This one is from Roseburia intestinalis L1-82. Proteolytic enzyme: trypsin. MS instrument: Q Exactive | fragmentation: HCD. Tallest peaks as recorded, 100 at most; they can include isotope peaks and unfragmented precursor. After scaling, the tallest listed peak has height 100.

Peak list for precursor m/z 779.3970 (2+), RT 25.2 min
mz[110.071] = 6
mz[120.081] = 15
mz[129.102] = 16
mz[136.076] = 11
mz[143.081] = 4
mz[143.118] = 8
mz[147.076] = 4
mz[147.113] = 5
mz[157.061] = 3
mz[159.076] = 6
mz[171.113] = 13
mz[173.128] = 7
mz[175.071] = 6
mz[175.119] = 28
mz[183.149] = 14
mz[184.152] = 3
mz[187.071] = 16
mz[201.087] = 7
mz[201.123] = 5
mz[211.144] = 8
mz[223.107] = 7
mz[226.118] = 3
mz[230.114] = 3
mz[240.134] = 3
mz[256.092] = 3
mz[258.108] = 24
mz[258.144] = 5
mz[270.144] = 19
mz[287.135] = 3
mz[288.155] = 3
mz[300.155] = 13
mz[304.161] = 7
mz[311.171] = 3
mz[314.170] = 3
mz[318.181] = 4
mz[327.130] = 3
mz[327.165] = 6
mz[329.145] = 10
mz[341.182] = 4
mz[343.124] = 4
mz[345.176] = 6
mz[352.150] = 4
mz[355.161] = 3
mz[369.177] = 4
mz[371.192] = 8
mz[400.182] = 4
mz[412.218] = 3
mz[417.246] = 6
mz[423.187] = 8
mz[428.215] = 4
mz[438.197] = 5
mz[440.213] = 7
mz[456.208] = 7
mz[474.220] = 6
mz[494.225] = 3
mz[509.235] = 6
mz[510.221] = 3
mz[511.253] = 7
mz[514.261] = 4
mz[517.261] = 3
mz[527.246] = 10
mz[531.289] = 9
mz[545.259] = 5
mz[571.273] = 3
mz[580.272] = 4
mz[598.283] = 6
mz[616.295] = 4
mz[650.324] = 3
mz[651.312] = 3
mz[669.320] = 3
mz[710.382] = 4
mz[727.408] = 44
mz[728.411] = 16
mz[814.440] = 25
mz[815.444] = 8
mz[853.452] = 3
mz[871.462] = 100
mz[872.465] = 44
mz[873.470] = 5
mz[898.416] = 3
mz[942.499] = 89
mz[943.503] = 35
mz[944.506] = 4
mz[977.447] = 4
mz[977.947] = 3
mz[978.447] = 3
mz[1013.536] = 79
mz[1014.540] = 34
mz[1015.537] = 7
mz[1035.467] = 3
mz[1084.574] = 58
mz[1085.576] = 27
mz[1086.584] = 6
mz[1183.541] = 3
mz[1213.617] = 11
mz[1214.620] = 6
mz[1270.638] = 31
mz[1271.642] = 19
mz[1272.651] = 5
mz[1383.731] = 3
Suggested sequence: SSIGEAAAGSPVNLER
Conf.: confident
PTMs: none
Molecular formula: C64H108N20O25
Cleavages seen: 13 of 15
Observed mass: 1556.779 Da
Peak annotations:
143.081,internal-AA
143.118,internal-IG-CO
147.076,a2
157.061,b2-H2O
159.076,internal-GE-CO
171.113,internal-IG
173.128,internal-SI-CO
175.071,b2
175.119,y1
187.071,internal-GE
201.087,internal-EA
201.123,internal-SI
240.134,internal-SIG-H2O
258.108,internal-GEA
258.144,internal-SIG
270.144,b3-H2O
287.135,y2-NH3
288.155,b3
300.155,internal-IGE
304.161,y2
311.171,internal-PVN
327.165,b4-H2O
329.145,internal-GEAA
341.182,internal-GSPV
345.176,b4
371.192,internal-IGEA
417.246,y3
456.208,b5-H2O
474.220,b5
514.261,y4-NH3
517.261,a6
527.246,b6-H2O
531.289,y4
545.259,b6
598.283,b7-H2O
616.295,b7
669.320,b8-H2O
710.382,y6-NH3
727.408,y6
728.411,y6 isotope
814.440,y7
815.444,y7 isotope
853.452,y8-H2O
871.462,y8
872.465,y8 isotope
873.470,y8 2nd isotope
942.499,y9
943.503,y9 isotope
944.506,y9 2nd isotope
1013.536,y10
1014.540,y10 isotope
1015.537,y10 2nd isotope
1084.574,y11
1085.576,y11 isotope
1086.584,y11 2nd isotope
1213.617,y12
1214.620,y12 isotope
1270.638,y13
1271.642,y13 isotope
1272.651,y13 2nd isotope
1383.731,y14